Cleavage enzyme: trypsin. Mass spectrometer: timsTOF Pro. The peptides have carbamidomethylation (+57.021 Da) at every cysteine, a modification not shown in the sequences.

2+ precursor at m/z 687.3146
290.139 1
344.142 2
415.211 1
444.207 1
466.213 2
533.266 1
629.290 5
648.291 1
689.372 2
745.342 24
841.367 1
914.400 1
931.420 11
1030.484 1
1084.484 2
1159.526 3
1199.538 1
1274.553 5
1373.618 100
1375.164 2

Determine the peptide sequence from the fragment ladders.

Taking the precursor at m/z 687.3146 with its charge of 2+, we get a neutral mass of 1372.615 Da.

y ions, from the C-terminus, starting at water plus a proton (19.018):
y2 290.139: +271.121 = a gap that fits D + R (order open)
y4 533.266: +243.127 = a gap that fits D + K, or R + S (order open)
y5 648.291: +115.025 = D
y6 745.342: +97.051 = P
y7 931.420: +186.078 = W
y8 1030.484: +99.064 = V
y9 1159.526: +129.042 = E
y10 1274.553: +115.027 = D
Gap between the last y ion and the whole peptide (MH+): 99.07 = V

b series read N-terminus first; origin at a proton (1.007):
b ion 344.142: +343.135 = residues not identified by this step
b ion 629.290: +285.148 = a gap that fits E + R, or V + W (order open)
b ion 841.367: +212.077 = a gap that fits D + P (order open)
b ion 1084.484: +243.117 = a gap that fits D + K, or G + W, or R + S (order open)
The last b ion falls 271.13 short of MH+ minus water, which corresponds to a gap that fits D + R (order open)

Sequence with mass gaps: VDEVWPD(243.117 Da)(271.121 Da).

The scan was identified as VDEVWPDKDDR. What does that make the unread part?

243.117 = KD (calculated 243.122)
271.121 = DR (calculated 271.128)
Total: 1372.626 Da calculated, 1372.615 Da from the precursor.

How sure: confident, 99%
Annotation:
290.14 → y2
344.14 → b3
466.21 → y7++
533.27 → y4
629.29 → b5
648.29 → y5
745.34 → y6
841.37 → b7
914.40 → y7-NH3
931.42 → y7
1030.48 → y8
1084.48 → b9
1159.53 → y9
1274.55 → y10
1373.62 → p